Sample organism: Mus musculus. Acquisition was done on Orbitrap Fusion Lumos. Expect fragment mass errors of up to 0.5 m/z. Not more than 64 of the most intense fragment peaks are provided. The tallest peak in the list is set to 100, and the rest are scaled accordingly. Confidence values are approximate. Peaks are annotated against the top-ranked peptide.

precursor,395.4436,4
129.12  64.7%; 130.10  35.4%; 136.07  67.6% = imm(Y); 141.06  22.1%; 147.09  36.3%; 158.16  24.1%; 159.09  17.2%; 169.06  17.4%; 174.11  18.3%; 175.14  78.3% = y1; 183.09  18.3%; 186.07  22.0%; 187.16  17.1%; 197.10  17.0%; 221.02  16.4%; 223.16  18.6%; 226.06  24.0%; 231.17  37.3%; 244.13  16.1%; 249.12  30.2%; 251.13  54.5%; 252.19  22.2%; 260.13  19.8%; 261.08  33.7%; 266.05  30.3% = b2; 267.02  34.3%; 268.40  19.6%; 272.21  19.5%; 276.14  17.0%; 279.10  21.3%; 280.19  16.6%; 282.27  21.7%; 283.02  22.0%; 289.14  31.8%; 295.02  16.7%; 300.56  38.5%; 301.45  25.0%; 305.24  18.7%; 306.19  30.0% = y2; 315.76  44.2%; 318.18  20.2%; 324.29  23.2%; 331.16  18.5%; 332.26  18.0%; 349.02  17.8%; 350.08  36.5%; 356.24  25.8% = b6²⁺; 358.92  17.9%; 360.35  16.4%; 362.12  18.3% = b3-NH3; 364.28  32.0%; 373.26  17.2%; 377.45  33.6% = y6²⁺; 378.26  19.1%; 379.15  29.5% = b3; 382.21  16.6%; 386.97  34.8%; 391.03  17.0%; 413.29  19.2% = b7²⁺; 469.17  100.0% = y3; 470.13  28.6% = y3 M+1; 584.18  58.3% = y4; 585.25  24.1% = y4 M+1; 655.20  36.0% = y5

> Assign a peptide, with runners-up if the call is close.
KHIM[+15.9949]GQNVADYMR
P(correct): 0.99
Close rivals: nothing close

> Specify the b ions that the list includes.
b2, b3, b6 and b7.

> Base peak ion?
The ion observed at m/z 469.17 is y3. It represents the last 3 residues (YMR), charge 1+.

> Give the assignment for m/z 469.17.
m/z 469.17 is assigned as y3, that is, the last 3 residues (YMR), charge 1+.

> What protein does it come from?
Large ribosomal subunit protein uL18 (Rpl5, P47962), residues 197 to 209.